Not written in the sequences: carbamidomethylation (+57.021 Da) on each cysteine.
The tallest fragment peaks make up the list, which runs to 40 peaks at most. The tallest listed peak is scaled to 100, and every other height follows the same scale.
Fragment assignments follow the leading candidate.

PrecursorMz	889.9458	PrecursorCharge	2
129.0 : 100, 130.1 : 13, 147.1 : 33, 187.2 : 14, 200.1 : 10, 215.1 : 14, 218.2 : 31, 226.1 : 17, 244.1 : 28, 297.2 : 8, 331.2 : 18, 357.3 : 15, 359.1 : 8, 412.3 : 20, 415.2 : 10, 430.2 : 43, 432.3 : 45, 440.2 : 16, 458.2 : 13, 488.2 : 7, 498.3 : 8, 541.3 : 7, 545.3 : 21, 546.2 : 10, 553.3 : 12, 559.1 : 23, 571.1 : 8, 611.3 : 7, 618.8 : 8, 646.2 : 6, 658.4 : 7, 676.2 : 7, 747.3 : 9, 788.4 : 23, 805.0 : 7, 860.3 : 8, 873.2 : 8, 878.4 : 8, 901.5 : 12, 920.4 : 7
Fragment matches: 147.1 y1 +K; 218.2 y2 +A; 331.2 y3 +L; 432.3 y4 +T; 545.3 y5 +I; 788.4 y7 +NE; 901.5 y8 +I; 611.3 y11^2 +STM; 187.2 b2 +AD; 430.2 b4 +KD; 559.1 b5 +E; 646.2 b6 +S; 747.3 b7 +T; 878.4 b8 +M; 553.3 b10^2 +IN; 129.0 y1-H2O; 200.1 y2-H2O; 415.2 y4-NH3; 297.2 b3-H2O; 412.3 b4-H2O; 541.3 b5-H2O; 860.3 b8-H2O; 546.2 y5 isotope
Top hit: ADKDESTMINEITLAK, 99%
Chemical formula: C74H127N19O29S; Calculated mass: 1777.8768 Da; Mass error: +0.1 ppm; Matched intensity: 72%; Backbone bonds with an ion: 13 of 15; Precursor neutral mass: 1777.877 Da; Order taken from the database: A1-D2, K3-D4

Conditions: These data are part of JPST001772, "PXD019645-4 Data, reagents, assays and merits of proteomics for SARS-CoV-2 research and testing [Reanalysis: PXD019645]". Peptides were produced with trypsin as the protease. Measurements were performed with Orbitrap Fusion Lumos as the instrument. Fragment tolerance: 0.5 m/z.